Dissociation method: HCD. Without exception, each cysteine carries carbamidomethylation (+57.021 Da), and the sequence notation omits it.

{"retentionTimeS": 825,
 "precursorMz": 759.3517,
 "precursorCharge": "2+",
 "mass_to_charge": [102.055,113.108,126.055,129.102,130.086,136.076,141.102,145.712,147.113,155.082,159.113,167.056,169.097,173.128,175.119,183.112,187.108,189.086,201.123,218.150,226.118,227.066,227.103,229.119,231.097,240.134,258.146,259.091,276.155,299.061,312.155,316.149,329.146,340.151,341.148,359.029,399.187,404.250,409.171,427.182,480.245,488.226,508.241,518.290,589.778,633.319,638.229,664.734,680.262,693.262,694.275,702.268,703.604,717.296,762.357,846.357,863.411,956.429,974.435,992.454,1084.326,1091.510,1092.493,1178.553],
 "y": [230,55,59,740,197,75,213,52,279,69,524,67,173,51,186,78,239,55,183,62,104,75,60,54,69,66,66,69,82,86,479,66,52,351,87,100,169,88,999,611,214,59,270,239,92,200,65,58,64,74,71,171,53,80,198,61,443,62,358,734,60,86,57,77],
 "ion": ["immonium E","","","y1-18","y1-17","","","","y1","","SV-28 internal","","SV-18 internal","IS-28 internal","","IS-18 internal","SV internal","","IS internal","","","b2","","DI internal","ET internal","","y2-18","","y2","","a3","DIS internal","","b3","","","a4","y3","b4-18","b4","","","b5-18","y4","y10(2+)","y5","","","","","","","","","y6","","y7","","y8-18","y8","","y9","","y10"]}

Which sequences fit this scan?
[Gln->pyro-Glu]-QDISVETEDNKEK, almost certain, 99%

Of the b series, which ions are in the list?
b2, b3 and b4.

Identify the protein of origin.
Spectrin beta chain, non-erythrocytic 1 (SPTBN1, Q01082), residues 160 to 172 (other genes whose proteins hold it: 1).

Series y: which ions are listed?
y1, y2, y3, y4, y5, y6, y7, y8, y9 and y10.

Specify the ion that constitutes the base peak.
The peak at m/z 409.171 is the ion b4-18, which here means the first 4 residues (QDIS), charge 1+ after loss of water.